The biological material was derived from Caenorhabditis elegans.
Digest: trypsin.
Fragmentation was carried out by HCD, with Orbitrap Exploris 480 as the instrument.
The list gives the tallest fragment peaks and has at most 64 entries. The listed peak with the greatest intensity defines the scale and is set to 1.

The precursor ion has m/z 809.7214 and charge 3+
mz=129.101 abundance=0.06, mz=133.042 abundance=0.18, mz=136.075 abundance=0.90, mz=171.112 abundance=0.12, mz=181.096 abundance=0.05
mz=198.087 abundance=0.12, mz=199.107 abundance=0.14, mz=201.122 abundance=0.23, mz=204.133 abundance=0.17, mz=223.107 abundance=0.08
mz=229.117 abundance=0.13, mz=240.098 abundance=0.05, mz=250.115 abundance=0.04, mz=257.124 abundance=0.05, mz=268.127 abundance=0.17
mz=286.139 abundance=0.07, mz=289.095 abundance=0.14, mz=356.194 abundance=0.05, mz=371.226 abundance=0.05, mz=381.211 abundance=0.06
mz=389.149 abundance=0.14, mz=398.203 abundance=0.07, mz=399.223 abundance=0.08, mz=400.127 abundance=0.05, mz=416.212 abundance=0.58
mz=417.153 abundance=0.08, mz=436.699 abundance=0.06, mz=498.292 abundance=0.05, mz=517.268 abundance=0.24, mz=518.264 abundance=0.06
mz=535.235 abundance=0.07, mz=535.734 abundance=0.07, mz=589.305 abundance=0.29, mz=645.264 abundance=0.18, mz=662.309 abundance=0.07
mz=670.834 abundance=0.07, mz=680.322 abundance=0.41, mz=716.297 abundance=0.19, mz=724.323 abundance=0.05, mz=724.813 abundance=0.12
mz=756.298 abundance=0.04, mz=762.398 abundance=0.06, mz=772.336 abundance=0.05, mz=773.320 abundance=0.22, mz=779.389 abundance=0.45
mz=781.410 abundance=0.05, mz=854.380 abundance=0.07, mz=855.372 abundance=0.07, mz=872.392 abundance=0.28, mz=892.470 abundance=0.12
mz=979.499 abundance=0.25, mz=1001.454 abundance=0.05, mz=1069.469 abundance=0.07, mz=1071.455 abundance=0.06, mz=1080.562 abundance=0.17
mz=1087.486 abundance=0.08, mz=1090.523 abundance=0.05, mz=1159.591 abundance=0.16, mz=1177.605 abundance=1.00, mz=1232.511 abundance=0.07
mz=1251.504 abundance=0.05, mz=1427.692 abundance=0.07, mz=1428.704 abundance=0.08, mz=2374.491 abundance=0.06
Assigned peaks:
y2: 204.133
y4: 416.212
y5: 517.268
y6: 680.322
y7: 779.389
y8: 892.470
y9: 979.499
y10: 1080.562
y11: 1177.605
y11++: 589.305
y12++: 670.834
y13: 1427.692
b2: 229.117
b3: 389.149
b5: 645.264
b6: 716.297
b7: 773.320
b8: 872.392
b10: 1087.486
y1-H2O: 129.101
y4-H2O: 398.203
y6-H2O: 662.309
y11-H2O: 1159.591
b7-NH3: 756.298
b8-H2O: 854.380
b8-NH3: 855.372
b10-H2O: 1069.469
b11-H2O: 1232.511
a2: 201.122
internal PT-CO: 171.112
internal PT-H2O: 181.096
internal PT: 199.107
internal QQ: 257.124
internal PTS-H2O: 268.127
internal PTS: 286.139
internal C(cam)Q: 289.095
internal QAGV: 356.194
internal PTSI: 399.223
internal C(cam)QQ: 417.153
internal PTSIV: 498.292
immonium C(cam): 133.042
immonium Y: 136.075
y13 isotope: 1428.704
Interpretation: DLC(cam)QQAGVQSYPTSIVYTPDGK (prob. 99%)
Calculated mass: 2426.1424 Da
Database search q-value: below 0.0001
Taxon: Caenorhabditis elegans
Residues whose order the peaks leave open: D1-L2, P19-D20, G21-K22